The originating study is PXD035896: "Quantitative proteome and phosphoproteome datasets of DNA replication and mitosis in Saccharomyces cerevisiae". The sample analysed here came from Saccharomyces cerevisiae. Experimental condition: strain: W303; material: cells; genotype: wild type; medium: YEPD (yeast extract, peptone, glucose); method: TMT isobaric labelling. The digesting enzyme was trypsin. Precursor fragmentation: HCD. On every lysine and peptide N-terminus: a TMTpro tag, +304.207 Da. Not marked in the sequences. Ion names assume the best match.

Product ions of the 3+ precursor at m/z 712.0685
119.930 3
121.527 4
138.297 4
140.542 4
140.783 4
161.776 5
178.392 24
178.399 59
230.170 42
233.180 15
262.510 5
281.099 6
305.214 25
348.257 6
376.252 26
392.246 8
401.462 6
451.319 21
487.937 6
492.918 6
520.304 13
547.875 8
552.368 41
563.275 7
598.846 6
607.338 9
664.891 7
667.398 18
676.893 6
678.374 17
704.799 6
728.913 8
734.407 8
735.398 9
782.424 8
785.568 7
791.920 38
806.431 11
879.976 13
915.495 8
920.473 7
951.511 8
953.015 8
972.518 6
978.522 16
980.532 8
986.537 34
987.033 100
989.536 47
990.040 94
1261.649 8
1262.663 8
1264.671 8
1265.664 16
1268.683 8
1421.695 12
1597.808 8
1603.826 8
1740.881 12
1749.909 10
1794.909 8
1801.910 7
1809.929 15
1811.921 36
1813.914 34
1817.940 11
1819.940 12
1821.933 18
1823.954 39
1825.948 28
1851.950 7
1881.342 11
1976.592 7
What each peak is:
y1 451.319
y2 552.368
y3 667.398
y4 782.424
y6²⁺ 664.891
y8²⁺ 728.913
y12²⁺ 879.976
b1 376.252
b3 520.304
b4 607.338
b5 678.374
b6 735.398
b7 806.431
b8 920.473
b9²⁺ 676.893
b10²⁺ 734.407
b11²⁺ 791.920
a1 348.257
cleaved tag 305.214
Candidates: {"AGSSAGANKDDTK": "99%"}
Modifications: only the fixed ones | Molecular formula: C71[13C]21H155N19[15N]6O31 | Precursor error: -0.5 ppm | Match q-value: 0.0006 | Source protein: Nascent polypeptide-associated complex subunit beta-1 (EGD1, Q02642) | Taxon: Saccharomyces cerevisiae | Residues whose order the peaks leave open: G2-S3